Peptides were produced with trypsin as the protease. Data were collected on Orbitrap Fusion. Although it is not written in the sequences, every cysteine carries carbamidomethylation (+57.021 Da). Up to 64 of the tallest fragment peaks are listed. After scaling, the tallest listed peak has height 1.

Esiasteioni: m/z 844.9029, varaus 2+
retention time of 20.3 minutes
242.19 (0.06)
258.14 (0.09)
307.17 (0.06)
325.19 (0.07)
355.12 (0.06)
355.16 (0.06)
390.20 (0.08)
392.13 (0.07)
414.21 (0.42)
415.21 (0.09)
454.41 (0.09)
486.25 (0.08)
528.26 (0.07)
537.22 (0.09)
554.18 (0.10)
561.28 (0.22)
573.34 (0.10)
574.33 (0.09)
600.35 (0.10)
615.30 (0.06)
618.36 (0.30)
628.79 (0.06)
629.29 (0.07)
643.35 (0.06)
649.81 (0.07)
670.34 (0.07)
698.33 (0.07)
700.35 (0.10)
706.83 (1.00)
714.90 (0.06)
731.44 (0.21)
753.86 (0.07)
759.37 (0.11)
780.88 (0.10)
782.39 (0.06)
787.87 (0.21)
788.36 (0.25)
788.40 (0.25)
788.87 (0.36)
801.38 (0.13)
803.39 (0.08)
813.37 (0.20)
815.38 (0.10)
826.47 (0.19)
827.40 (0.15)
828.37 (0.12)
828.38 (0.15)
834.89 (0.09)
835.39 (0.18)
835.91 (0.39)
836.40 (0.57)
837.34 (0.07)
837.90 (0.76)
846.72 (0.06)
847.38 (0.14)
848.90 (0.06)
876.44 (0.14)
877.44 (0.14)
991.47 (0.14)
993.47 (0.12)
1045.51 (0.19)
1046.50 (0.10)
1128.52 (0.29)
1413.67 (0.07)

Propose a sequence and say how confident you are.
IYHFHDTSDTSPLR
Probability: 99%
Competing matches: none close

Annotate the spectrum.
706.83 = y(12)++; 836.40 = precursor-NH3++; 414.21 = b(3); 835.91 = precursor-H2O++; 1128.52 = y(10); 788.36 = y(13)++; 561.28 = b(4); 813.37 = b(6); 877.44 = y(8) isotope; 876.44 = y(8); 991.47 = y(9); 573.34 = y(5); 537.22 = internal-HFHD; 698.33 = b(5); 670.34 = y(6)-H2O; 629.29 = y(11)-H2O++

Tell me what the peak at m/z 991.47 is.
Ion y(9) is the peak at m/z 991.47: the last 9 residues (DTSDTSPLR), charge 1+.

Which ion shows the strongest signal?
The ion y(12)++ gives the peak at m/z 706.83; it corresponds to the last 12 residues (HFHDTSDTSPLR), charge 2+.